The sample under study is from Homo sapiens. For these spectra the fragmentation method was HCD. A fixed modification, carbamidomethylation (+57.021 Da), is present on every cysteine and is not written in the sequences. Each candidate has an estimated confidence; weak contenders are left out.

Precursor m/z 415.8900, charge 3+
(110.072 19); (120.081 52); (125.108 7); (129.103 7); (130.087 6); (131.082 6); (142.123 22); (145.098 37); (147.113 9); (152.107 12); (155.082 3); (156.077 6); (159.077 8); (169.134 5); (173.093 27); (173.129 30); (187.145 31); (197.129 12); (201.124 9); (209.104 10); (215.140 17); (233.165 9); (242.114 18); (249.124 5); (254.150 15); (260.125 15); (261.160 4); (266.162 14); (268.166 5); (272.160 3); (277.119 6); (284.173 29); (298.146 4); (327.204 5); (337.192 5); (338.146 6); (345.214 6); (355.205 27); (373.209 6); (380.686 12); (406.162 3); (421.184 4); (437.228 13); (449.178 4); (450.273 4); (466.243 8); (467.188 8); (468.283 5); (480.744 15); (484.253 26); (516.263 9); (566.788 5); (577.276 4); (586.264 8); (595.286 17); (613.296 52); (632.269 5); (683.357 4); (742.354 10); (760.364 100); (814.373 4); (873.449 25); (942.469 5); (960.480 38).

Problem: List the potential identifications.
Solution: LTASLFEEAHK 90%

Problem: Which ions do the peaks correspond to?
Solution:
mz,ion
110.072,immonium H
120.081,immonium F
129.103,y_1-H2O
130.087,y_1-NH3
131.082,internal AS-CO
145.098,internal TA-CO
147.113,y_1
155.082,internal TA-H2O
159.077,internal AS
173.093,internal TA
173.129,internal SL-CO
187.145,a_2
197.129,b_2-H2O
201.124,internal SL
209.104,internal AH
215.140,b_2
233.165,internal LF-CO
242.114,internal TAS-H2O
249.124,internal FE-CO
254.150,internal ASL-H2O
260.125,internal TAS
261.160,internal LF
266.162,y_2-H2O
268.166,b_3-H2O
272.160,internal ASL
277.119,internal FE
284.173,y_2
298.146,y_5-H2O(2+)
338.146,internal EAH
345.214,a_4
373.209,b_4
380.686,y_6(2+)
406.162,internal FEE
437.228,y_7(2+)
466.243,y_4-H2O
467.188,internal EEAH
468.283,b_5-H2O
480.744,y_8(2+)
484.253,y_4
516.263,y_9(2+)
566.788,y_10(2+)
595.286,y_5-H2O
613.296,y_5
742.354,y_6-H2O
760.364,y_6
873.449,y_7
942.469,y_8-H2O
960.480,y_8

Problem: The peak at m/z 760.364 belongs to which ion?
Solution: m/z 760.364 is y_6: the last 6 residues (FEEAHK), charge 1+.